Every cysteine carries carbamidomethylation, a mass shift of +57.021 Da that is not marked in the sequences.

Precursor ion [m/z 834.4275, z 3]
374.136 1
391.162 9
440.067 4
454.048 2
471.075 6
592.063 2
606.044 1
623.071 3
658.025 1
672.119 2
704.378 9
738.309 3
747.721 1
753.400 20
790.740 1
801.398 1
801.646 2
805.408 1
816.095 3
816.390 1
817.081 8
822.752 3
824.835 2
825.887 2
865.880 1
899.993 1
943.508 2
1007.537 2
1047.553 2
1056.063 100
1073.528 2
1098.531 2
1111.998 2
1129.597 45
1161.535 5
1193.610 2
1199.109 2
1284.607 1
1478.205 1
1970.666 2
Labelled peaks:
899.993: y17^2+
943.508: y18^2+ +S
1007.537: y19^2+ +Q
1056.063: y20^2+ +P
704.378: y20^3+
1129.597: y21^2+ +F
753.400: y21^3+
391.162: b3 +NEF
1047.553: y20-NH3^2+
374.136: b3-NH3
ID: NEFPQSDILMSILSNHATASVVK
How sure: 0.60

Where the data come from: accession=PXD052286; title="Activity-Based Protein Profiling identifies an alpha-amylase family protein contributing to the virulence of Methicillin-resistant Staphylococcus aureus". Taxon: Staphylococcus aureus. Sample conditions: strain: USA300 JE2; material: cells; medium: tryptic soy agar with 100 mM MgCl2; time: 24 h growth; extract: streptavidin enrichment of probe-labelled proteins. Protein cleavage by trypsin. Tandem mass spectra were obtained on LTQ Orbitrap by means of CID fragmentation.